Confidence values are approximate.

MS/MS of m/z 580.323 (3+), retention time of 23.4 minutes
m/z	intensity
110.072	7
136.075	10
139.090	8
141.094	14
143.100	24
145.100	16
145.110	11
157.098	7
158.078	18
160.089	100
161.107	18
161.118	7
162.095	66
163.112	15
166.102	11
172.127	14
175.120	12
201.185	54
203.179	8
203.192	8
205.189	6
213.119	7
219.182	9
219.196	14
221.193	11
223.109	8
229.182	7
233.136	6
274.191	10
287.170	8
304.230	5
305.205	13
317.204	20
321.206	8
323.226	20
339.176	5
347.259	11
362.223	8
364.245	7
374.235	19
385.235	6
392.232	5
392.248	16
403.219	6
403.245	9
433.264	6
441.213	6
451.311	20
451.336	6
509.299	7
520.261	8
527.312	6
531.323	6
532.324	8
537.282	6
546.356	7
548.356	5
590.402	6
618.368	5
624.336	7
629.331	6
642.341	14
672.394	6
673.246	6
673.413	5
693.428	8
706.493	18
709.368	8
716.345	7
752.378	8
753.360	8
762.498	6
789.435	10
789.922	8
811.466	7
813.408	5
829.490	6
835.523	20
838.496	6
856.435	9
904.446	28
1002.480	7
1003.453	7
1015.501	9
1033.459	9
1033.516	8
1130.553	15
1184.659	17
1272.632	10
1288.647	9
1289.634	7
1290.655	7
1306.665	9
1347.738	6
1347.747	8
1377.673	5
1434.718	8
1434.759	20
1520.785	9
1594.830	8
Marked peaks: y1 +K(itraq8) at 451.311, y3 +VR at 706.493, y4 +E at 835.523, y7 +SFD at 1184.659, y8 +Y at 1347.738, b1 +(itraq8)-S at 392.248, b3 +YS at 642.341, b5 +FD at 904.446, b6 +E at 1033.459, b8 +VR at 1288.647, y2-NH3 at 590.402, b3-H2O at 624.336, a1 at 364.245, a2 at 527.312, immonium Y at 136.075
Top candidate: (itraq8)-SYSFDEVRK(itraq8)
Est. probability: 99%
PTMs: an iTRAQ 8-plex tag on the N-terminus and an iTRAQ 8-plex tag on K9; Chemical formula: C64[13C]14H123N19[15N]2O23; Theoretical neutral mass: 1737.9511 Da; Explained intensity: 17%; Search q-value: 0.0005; Species: Mus musculus; Observed mass: 1737.947 Da

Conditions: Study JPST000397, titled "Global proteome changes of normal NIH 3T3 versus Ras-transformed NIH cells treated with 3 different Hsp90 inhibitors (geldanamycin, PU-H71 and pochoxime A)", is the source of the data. This sample is of Mus musculus origin. Sample conditions: material: cultured fibroblast cells; time: 24 h treatment; medium: DMEM with 10% fetal bovine serum; mixed in run: normal NIH-3T3 and Ras-transformed NIH-3T3 cells treated with vehicle (DMSO), geldanamycin, PU-H71 or pochoxime A. Enzyme used for proteolysis: trypsin. Instrument of acquisition: TripleTOF 5600.